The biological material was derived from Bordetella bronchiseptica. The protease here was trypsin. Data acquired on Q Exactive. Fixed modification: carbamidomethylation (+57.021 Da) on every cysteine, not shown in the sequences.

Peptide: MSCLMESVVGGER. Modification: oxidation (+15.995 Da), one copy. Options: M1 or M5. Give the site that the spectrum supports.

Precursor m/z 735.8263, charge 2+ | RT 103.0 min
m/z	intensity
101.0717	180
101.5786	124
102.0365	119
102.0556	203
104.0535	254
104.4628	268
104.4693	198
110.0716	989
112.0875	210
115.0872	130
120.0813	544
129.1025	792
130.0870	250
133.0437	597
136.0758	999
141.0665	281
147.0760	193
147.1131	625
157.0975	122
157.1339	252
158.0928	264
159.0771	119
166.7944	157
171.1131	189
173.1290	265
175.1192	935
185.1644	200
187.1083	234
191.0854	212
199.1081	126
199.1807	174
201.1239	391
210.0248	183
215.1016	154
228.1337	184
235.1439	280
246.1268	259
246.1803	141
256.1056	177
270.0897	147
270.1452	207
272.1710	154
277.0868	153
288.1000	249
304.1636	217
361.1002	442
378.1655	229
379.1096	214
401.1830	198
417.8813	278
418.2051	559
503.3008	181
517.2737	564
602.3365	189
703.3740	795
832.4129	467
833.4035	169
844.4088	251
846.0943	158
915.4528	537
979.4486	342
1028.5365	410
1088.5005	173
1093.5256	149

M5 is the modified position, so the peptide reads MSCLM[+15.9949]ESVVGGER. The observation of b3 at 379.1096 and y9 at 979.4486 is consistent with M5 and inconsistent with M1.

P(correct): 0.99
Annotated peaks:
  102.06 E immonium
  104.05 M immonium
  112.09 R-NH3 immonium
  133.04 C(cam) immonium
  158.09 y1-NH3
  175.12 y1
  191.09 a2
  304.16 y2
  361.10 b3-H2O
  379.11 b3
  401.18 y4-NH3
  418.21 y4
  517.27 y5
  703.37 y7
  832.41 y8
  915.45 y9-CH4SO
  979.45 y9
  1028.54 y10-CH4SO